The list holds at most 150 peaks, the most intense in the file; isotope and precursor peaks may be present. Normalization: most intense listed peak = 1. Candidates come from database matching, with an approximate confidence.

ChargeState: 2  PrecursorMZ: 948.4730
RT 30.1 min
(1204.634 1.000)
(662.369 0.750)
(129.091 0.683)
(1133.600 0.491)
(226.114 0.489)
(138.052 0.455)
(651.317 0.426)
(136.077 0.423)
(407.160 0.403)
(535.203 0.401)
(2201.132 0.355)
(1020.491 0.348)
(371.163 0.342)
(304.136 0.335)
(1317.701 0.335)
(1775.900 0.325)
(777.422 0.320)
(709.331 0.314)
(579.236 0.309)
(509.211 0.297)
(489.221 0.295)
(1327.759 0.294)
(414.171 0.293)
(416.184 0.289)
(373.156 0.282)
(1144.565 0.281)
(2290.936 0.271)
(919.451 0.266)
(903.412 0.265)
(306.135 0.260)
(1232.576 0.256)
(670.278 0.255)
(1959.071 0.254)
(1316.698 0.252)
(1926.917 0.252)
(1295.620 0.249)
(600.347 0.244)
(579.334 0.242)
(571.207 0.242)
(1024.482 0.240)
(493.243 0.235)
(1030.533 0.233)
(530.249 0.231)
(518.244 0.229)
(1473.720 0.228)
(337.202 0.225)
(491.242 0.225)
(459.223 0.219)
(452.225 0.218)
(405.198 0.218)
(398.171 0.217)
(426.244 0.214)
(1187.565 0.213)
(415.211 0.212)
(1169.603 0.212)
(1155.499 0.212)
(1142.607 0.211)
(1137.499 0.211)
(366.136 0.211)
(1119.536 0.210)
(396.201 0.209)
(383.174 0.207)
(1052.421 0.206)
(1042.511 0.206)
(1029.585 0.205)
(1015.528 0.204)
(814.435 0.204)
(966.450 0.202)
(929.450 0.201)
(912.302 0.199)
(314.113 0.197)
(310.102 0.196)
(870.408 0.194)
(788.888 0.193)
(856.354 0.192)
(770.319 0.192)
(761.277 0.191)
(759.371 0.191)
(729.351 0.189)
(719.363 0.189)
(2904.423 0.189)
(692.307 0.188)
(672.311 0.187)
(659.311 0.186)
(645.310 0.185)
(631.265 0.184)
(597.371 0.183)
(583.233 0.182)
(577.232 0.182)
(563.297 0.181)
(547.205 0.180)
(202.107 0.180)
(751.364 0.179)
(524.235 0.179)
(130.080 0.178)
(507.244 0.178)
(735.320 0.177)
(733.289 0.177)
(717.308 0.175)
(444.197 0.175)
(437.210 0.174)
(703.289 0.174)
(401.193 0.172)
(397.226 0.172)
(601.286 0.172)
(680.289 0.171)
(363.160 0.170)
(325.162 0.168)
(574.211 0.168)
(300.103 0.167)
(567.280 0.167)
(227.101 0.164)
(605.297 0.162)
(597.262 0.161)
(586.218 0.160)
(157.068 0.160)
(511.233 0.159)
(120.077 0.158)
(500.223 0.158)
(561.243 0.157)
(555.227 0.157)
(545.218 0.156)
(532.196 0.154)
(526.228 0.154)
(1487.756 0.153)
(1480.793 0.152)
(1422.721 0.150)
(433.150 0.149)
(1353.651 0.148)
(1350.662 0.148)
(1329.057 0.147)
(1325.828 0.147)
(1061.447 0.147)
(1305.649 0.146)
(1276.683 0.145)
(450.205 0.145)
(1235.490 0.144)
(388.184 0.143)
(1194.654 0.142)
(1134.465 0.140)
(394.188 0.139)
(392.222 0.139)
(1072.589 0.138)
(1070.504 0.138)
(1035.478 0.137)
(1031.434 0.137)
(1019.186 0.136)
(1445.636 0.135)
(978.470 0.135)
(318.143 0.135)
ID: DGKDYIALNEDLRSWT - tentative; alternatively DGKDYLALNEDLRSWT - tentative
Measured neutral mass: 1894.931 Da
Annotated peaks, assuming the first: y2 (306.135) | y5 (662.369) | y6 (777.422) | y8 (1020.491) | y9 (1133.600) | y9^2 (567.280) | y10 (1204.634) | y11 (1317.701) | y12 (1480.793) | b4 (416.184) | b5 (579.236) | b6 (692.307) | b10 (1119.536) | y5-NH3 (645.310) | y6-H2O (759.371) | y10-NH3 (1187.565) | b4-H2O (398.171) | b5-H2O (561.243) | a4 (388.184) | imm(Y) (136.077)

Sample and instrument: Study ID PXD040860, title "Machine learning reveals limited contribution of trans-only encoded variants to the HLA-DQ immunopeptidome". Biological source: Homo sapiens. Experimental condition: run type: fraction series; strain: IHW09023; material: HLA-homozygous B lymphoblastoid cells; medium: RPMI with 15% fetal bovine serum and sodium pyruvate; extract: HLA-DQ-bound peptides (SPVL3 antibody affinity eluate); fraction: RP-HPLC fraction 23. Take into account that no protease digestion was applied to these peptides. The measurements were made on TripleTOF 5600.